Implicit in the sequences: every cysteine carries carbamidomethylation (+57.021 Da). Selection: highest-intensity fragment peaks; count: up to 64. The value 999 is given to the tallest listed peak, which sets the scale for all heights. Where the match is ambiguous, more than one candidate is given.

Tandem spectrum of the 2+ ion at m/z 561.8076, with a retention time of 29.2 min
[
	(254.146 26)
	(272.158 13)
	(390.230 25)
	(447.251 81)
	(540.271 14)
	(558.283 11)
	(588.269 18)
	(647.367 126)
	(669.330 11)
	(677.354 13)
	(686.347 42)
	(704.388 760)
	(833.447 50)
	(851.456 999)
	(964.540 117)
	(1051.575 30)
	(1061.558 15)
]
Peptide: ASIFGSLGGSVK
How sure: secure, 99%
Other contenders: none in contention
PTMs: none; Calculated monoisotopic mass: 1121.6081 Da; Mass error: -6.6 ppm; Share of listed intensity explained: 95%; Backbone bonds with an ion: 7 of 11; Source protein: PH domain-containing protein (PDIGIT_LOCUS1095, A0A9W4U303); Position in protein: 574-585; Precursor neutral mass: 1121.601 Da
Fragment matches: 254.146 -> b3-H2O, 272.158 -> b3, 390.230 -> y4, 447.251 -> y5, 647.367 -> y7, 704.388 -> y8, 833.447 -> y9-H2O, 851.456 -> y9, 964.540 -> y10, 1051.575 -> y11

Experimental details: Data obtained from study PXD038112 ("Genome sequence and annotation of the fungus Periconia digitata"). The sample was prepared from Periconia digitata. Experimental condition: strain: Y3 (CNCM I-4278); material: mycelium. The sample was digested using trypsin. The mass spectrometer used for acquisition was timsTOF Pro.